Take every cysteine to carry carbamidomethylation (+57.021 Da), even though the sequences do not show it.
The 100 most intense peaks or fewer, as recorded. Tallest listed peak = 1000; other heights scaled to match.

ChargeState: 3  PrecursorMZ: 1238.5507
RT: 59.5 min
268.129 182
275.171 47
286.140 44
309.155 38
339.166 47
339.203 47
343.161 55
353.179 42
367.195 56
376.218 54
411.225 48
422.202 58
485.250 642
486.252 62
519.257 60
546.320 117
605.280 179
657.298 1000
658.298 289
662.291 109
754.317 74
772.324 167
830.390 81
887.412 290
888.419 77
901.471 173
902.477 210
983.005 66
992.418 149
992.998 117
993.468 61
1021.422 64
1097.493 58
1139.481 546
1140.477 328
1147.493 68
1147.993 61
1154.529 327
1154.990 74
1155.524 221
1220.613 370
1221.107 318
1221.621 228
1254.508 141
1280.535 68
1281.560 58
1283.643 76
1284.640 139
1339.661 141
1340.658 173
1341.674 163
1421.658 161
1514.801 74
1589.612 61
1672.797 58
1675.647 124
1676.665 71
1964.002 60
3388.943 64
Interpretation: GPQGHQGPAGP(+15.99)PGPP(+15.99)GPPGP(+15.99)PGVSGGGYDFGYDGDFYR
Probability correct: 15%
Other contenders: GPQGHQGPAGPP(+15.99)GPPGP(+15.99)PGP(+15.99)PGVSGGGYDFGYDGDFYR, 5%; GPQGHQGPAGP(+15.99)PGPPGPP(+15.99)GP(+15.99)PGVSGGGYDFGYDGDFYR, 5%; GPQGHQGPAGP(+15.99)PGPPGP(+15.99)PGPP(+15.99)GVSGGGYDFGYDGDFYR, 5%
Neutral mass: 3712.630 Da
Fragment matches for the leading candidate: int. GP(+15.99)P 268.129, int. GPPG 309.155, int. PAGP(+15.99) 339.166, int. P(+15.99)PGV 367.195, int. PGPP(+15.99)G 422.202, y3 485.250, y3 M+1 486.252, int. PGPP(+15.99)GP 519.257, b6 605.280, y5 657.298, y5 M+1 658.298, b7 662.291, y6-H2O 754.317, y6 772.324, b9 830.390, b10 887.412, b10 M+1 888.419, y8 992.418, y19++ 1021.422, b12 1097.493, y9 1139.481, y9 M+1 1140.477, b13 1154.529, b13 M+1 1155.524, y10 1254.508, y25++ 1280.535, b16 1421.658, b19 1672.797, y15 1675.647

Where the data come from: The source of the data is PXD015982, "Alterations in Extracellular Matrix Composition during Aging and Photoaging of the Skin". Digestion protease: trypsin. Note that the instrument was LTQ Orbitrap Velos.